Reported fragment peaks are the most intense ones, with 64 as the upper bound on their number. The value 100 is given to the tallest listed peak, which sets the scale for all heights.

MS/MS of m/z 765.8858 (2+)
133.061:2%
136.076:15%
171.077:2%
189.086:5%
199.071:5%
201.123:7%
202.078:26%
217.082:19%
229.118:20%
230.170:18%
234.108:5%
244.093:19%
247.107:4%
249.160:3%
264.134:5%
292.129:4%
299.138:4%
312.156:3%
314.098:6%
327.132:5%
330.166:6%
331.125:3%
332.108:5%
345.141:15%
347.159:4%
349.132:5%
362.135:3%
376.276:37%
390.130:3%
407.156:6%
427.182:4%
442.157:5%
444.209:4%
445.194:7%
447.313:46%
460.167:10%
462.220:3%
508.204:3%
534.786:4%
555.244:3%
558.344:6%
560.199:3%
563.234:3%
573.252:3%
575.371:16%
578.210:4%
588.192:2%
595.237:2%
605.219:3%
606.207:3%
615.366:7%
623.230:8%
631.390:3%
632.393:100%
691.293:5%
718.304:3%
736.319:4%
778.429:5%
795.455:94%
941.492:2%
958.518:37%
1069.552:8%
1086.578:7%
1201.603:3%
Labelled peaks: y1 +K(tmt) = 376.276, y2 +A = 447.313, y3 +Q = 575.371, y4 +G = 632.393, y5 +Y = 795.455, y6 +Y = 958.518, y7 +Q = 1086.578, y8 +D = 1201.603, b2 +ID = 229.118, b3 +T = 330.166, b4 +D = 445.194, b5 +Q = 573.252, b6 +Y = 736.319, y3-NH3 = 558.344, y4-NH3 = 615.366, y5-NH3 = 778.429, y6-NH3 = 941.492, y7-NH3 = 1069.552, b3-H2O = 312.156, b4-H2O = 427.182, b5-H2O = 555.244, b6-H2O = 718.304, a2 = 201.123, int(DT-CO) = 189.086, int(DT-H2O) = 199.071, int(DT) = 217.082, int(DQ) = 244.093, int(QY-CO) = 264.134, int(QY) = 292.129, int(YY-CO) = 299.138, int(DTD-H2O) = 314.098, int(YY) = 327.132, int(DTD) = 332.108, int(TDQ) = 345.141, int(DQY) = 407.156, int(DTDQ) = 460.167, int(TDQY) = 508.204, imm. Y = 136.076, intact tag = 230.170
Ranked matches:
* IDTDQYYGQAK(tmt) (near certain)
Monoisotopic mass: 1529.7565 Da | Share of listed intensity explained: 84% | Bond coverage: 9 of 10 | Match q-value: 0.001 | Precursor neutral mass: 1529.757 Da | Residues the ladder does not order: I1-D2

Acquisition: The sample analysed here came from Chryseobacterium sp. P567. Conditions of this sample: strain: WX1; material: cells; time: 24 h; medium: doxycycline degradation medium. Protease: trypsin. The spectra come from Orbitrap Exploris 480, and fragmentation was by HCD.